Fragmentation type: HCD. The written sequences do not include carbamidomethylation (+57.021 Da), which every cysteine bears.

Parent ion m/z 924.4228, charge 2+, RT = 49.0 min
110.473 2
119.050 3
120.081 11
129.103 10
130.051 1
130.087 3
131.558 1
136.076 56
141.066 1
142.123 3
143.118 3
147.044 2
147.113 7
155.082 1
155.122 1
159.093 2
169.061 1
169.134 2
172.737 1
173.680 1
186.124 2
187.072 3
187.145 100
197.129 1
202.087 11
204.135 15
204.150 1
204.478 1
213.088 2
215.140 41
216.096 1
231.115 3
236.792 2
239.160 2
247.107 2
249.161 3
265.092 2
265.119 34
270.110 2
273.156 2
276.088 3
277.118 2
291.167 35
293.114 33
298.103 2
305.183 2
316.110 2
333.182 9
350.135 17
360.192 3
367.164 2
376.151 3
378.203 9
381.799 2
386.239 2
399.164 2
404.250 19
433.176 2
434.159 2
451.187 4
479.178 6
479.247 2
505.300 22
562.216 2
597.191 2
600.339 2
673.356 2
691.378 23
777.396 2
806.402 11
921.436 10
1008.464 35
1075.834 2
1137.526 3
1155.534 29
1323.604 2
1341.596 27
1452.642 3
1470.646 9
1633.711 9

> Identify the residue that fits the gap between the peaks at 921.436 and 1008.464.
That is a gap of 87.028, so it matches serine (S) (residue mass 87.032).

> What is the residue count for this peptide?
Length: 16 residues.

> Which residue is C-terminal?
Lysine (K).

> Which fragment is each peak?
147.113 is y1 +K; 204.135 is y2 +G; 291.167 is y3 +S; 404.250 is y4 +L; 505.300 is y5 +T; 691.378 is y6 +W; 806.402 is y7 +D; 921.436 is y8 +D; 1008.464 is y9 +S; 1155.534 is y10 +F; 1341.596 is y12 +GE; 1470.646 is y13 +E; 1633.711 is y14 +Y; 215.140 is b2 +TI; 378.203 is b3 +Y; 129.103 is y1-H2O; 130.087 is y1-NH3; 186.124 is y2-H2O; 273.156 is y3-H2O; 386.239 is y4-H2O; 1137.526 is y10-H2O; 1452.642 is y13-H2O; 197.129 is b2-H2O; 360.192 is b3-H2O; 187.145 is a2; 169.061 is int(EG-H2O); 187.072 is int(EG); 265.119 is int(YE-CO); 277.118 is int(EF); 293.114 is int(YE); 350.135 is int(YEG); 479.178 is int(YEGE); 120.081 is imm(F); 136.076 is imm(Y); 159.093 is imm(W)

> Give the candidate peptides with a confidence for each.
#1 TIYEGEFSDDWTLSGK (0.99)

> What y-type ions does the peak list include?
y1, y2, y3, y4, y5, y6, y7, y8, y9, y10, y12, y13 and y14.

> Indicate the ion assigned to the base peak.
mz=187.145; ion=a2; description=the first 2 residues (TI), charge 1+, minus CO

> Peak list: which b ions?
b2 and b3.